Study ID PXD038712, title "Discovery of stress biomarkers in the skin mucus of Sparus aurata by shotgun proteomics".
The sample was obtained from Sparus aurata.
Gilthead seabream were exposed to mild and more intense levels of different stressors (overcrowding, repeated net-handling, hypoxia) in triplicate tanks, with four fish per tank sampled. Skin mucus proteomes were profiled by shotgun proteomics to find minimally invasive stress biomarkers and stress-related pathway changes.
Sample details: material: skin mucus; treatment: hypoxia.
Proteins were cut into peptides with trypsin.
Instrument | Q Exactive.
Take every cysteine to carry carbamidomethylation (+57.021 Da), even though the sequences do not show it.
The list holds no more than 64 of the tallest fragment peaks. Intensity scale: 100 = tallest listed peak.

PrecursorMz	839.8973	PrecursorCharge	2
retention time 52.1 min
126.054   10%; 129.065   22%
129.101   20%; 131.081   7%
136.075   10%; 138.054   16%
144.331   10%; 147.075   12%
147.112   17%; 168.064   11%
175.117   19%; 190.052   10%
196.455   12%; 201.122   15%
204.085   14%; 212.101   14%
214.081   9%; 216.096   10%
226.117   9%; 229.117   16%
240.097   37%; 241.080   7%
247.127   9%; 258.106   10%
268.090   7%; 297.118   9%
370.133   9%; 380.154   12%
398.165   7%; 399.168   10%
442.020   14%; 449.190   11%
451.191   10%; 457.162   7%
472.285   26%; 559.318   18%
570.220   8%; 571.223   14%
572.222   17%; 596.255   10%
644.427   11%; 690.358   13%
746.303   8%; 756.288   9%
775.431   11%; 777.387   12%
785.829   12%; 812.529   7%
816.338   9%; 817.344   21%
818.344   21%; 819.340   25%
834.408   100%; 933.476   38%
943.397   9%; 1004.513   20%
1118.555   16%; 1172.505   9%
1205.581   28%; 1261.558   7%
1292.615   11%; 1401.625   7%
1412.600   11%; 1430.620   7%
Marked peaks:
| m/z | ion |
|---|---|
| 175.117 | y1 +R |
| 472.285 | y4 +PLS |
| 559.318 | y5 +S |
| 690.358 | y6 +M |
| 777.387 | y7 +S |
| 834.408 | y8 +G |
| 933.476 | y9 +V |
| 1004.513 | y10 +A |
| 1118.555 | y11 +N |
| 1205.581 | y12 +S |
| 1292.615 | y13 +S |
| 216.096 | b3 +SGA |
| 746.303 | b9 |
| 370.133 | b5-NH3 |
| 457.162 | b6-NH3 |
Candidate peptides: {"SGAGNSSNAVGSMSPLSR": "99%"}
Modifications: none | Precursor mass error: +3.6 ppm | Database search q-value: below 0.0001 | Protein's organism: Sparus aurata | Measured neutral mass: 1677.780 Da | Residues whose order the peaks leave open: S1-A3, G4-N5, P15-S17